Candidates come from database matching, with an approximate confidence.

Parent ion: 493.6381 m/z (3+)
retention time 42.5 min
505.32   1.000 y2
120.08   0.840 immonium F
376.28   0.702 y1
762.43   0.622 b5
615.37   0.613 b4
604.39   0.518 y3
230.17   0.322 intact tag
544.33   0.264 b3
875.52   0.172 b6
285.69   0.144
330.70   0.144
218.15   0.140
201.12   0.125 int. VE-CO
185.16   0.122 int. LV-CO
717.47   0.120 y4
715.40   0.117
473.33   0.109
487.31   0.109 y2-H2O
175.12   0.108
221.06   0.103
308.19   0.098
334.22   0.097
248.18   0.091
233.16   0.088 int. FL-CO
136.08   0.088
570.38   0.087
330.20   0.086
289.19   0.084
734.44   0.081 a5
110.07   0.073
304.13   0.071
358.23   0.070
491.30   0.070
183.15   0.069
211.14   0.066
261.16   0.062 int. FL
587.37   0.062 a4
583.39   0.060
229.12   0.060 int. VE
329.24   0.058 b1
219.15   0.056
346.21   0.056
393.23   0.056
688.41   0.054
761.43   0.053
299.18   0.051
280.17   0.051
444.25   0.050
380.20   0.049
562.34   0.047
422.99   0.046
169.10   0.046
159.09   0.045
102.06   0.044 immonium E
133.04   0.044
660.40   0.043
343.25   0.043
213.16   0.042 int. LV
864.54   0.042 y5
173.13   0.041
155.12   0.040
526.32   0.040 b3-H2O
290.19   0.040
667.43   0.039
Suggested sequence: [TMT6plex]-VNTAFLVEK[TMT6plex] - very high
Elemental formula: C63[13C]8H117N13[15N]2O18; Share of listed intensity explained: 68%; Bonds covered: 7 of 8; Observed mass: 1477.892 Da; Order not fixed by the main ion series: N2-T3

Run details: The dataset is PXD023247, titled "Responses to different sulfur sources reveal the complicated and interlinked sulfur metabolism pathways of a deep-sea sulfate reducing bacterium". Sample origin: Oceanidesulfovibrio marinus. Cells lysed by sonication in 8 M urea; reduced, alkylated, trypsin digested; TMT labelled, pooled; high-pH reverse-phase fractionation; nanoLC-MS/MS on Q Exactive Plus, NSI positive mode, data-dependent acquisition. Recorded for this sample: run type: fraction series; strain: CS1; material: cells. enzyme=trypsin. Precursors were fragmented using HCD; instrument: Q Exactive Plus.